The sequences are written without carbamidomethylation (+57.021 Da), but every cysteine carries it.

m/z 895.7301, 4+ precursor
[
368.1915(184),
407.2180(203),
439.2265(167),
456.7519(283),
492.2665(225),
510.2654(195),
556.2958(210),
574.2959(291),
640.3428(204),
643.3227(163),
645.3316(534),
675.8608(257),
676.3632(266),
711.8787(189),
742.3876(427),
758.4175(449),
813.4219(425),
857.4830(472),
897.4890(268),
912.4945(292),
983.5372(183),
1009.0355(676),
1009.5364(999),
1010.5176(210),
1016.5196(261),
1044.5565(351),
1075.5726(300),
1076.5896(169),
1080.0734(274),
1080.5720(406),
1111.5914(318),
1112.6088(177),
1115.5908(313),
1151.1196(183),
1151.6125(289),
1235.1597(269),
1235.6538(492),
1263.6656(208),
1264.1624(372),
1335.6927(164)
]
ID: WGVSAAAVAVAAGPAAAAAPVEEKTEFTVVLANAGANK - 0.90
Modified residues: none
Chemical formula: C160H255N43O50
Calculated monoisotopic mass: 3578.8733 Da
Precursor mass error: +5.0 ppm
Cleavages seen: 16 of 37
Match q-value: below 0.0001
Protein's organism: Myxococcus xanthus
Order not shown by the fragments: W1-A7, P14-A15, P20-V29, N33-K38
Assigned peaks: y6 = 574.2959, b7 = 643.3227, y7 = 645.3316, b8 = 742.3876, y8 = 758.4175, b9 = 813.4219, y9 = 857.4830, b10 = 912.4945, b11 = 983.5372, y19 2+ = 1009.0355, y19 2+ isotope = 1009.5364, y20 2+ = 1044.5565, y21 2+ = 1080.0734, y21 2+ isotope = 1080.5720, b13 = 1111.5914, y22 2+ = 1115.5908, y23 2+ = 1151.1196, y23 2+ isotope = 1151.6125, y25 2+ = 1235.1597, y25 2+ isotope = 1235.6538, y26 2+ = 1263.6656, y26 2+ isotope = 1264.1624

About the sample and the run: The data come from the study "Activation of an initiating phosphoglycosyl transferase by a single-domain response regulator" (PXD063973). The sample analysed here came from Myxococcus xanthus DK 1622. Cells grown exponentially in 1% CTT broth; whole-cell SLS lysis, trypsin digest and DIA, or biotin labelling, streptavidin pull-down and on-bead digest with DDA; nanoLC C18, Orbitrap Exploris 480, HCD. Sample conditions: strain: DK1622 background; material: cells. The proteins had been digested by trypsin. Spectra were recorded on Orbitrap Exploris 480 using HCD fragmentation.